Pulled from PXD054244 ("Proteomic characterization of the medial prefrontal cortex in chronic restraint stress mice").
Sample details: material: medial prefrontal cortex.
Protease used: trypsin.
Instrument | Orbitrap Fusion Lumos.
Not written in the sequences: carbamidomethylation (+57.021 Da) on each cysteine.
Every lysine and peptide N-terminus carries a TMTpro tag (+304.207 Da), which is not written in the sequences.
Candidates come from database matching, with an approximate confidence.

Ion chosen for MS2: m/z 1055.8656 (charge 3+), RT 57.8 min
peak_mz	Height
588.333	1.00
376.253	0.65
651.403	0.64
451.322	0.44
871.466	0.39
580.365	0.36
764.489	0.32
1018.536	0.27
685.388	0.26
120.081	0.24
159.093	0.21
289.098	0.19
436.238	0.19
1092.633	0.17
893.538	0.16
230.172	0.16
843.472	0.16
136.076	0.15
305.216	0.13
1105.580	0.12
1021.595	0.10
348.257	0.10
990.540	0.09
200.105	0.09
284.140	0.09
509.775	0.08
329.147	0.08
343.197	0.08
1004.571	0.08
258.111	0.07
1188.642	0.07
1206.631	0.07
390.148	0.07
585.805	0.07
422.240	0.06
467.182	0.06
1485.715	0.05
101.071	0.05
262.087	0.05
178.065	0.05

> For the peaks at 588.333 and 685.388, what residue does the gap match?
Gap: 97.055 | Match: proline (P) | Residue mass: 97.053

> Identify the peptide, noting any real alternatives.
1. APDPWFSTYDSTCQIAQEIAEK 0.99

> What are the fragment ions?
101.071 = imm Q; 120.081 = imm F; 136.076 = imm Y; 159.093 = imm W; 200.105 = internal-AQ; 258.111 = internal-QE; 262.087 = internal-TC; 284.140 = internal-PW; 289.098 = internal-CQ; 305.216 = whole tag; 329.147 = internal-AQE; 348.257 = a1; 376.253 = b1; 390.148 = internal-TCQ; 451.322 = y1; 467.182 = internal-STYD; 580.365 = y2; 588.333 = b3; 651.403 = y3; 685.388 = b4; 764.489 = y4; 843.472 = a5; 871.466 = b5; 893.538 = y5; 990.540 = a6; 1004.571 = y6-NH3; 1018.536 = b6; 1021.595 = y6; 1092.633 = y7; 1105.580 = b7

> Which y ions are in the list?
y1, y2, y3, y4, y5, y6 and y7.

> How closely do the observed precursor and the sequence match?
The expected m/z is 1055.8613, making the error +4.0 ppm.

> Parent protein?
Syntaxin-8 (Stx8, O88983), residues 2 to 23.

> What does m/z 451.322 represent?
m/z 451.322: y1, the last residue (K), charge 1+.